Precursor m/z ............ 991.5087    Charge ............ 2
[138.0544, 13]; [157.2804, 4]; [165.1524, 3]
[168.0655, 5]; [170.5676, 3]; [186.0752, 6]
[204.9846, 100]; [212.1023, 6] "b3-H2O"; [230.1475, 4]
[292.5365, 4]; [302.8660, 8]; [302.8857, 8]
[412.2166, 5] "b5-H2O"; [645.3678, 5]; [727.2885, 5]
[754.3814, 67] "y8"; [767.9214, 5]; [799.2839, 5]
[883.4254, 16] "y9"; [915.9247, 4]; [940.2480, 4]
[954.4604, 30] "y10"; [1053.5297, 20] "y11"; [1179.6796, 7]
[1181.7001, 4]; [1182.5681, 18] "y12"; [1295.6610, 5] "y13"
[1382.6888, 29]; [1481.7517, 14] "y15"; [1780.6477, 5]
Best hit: AASISAVSLEVAQ[Deamidated]PGPSSGPR (0.90)
PTMs: deamidation on Q13 | Precursor mass error: -4.4 ppm | Intensity explained: 44% | Bond coverage: 7 of 20 | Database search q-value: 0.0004 | Species: Mus musculus | Neutral mass: 1981.003 Da

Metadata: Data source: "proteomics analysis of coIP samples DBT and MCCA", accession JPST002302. Organism(s): Mus musculus. The digestion used trypsin. The mass spectrometer used was Q Exactive, with HCD as the fragmentation method.